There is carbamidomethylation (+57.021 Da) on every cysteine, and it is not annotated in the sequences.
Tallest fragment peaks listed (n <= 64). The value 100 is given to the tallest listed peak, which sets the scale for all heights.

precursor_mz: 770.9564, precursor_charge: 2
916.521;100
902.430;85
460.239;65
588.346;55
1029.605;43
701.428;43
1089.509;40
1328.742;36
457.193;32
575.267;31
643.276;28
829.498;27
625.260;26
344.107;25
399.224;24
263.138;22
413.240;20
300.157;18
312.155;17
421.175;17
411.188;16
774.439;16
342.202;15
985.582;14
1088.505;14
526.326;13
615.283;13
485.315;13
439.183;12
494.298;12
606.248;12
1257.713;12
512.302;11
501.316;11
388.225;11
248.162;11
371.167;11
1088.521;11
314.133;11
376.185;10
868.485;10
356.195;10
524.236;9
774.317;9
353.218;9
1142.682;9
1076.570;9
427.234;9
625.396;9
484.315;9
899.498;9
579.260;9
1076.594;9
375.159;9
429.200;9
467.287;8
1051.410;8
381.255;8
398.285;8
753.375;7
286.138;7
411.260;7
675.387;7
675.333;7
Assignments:
m/z 916.521: y8
m/z 588.346: y5
m/z 1029.605: y9
m/z 701.428: y6
m/z 1328.742: y12
m/z 829.498: y7
m/z 399.224: b4
m/z 413.240: ADLL internal
m/z 300.157: ADL internal
m/z 342.202: DLL internal
m/z 494.298: b5-H2O
m/z 1257.713: y11
m/z 512.302: b5
m/z 501.316: y4
m/z 388.225: y3
m/z 1142.682: y10
m/z 625.396: b6
m/z 484.315: a5
m/z 899.498: y8-NH3
m/z 286.138: VAD internal
Peptide call: LVADLLSQLSLNVR (99%)
Elemental formula: C68H121N19O21 | Calculated mass: 1539.8984 Da | Cleavages seen: 10 of 13 | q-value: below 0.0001 | Precursor neutral mass: 1539.898 Da | Order not fixed by the main ion series: L1-V2, N12-R14

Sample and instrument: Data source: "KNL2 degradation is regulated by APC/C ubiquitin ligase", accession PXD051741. Sample origin: Arabidopsis thaliana. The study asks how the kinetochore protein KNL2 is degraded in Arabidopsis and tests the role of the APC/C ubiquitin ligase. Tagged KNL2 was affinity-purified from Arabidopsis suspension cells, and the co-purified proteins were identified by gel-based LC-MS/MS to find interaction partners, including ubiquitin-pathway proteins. The sample: extract: IgG bead affinity purification, in-gel tryptic digest. Digestion: trypsin. The measurements were made on maXis.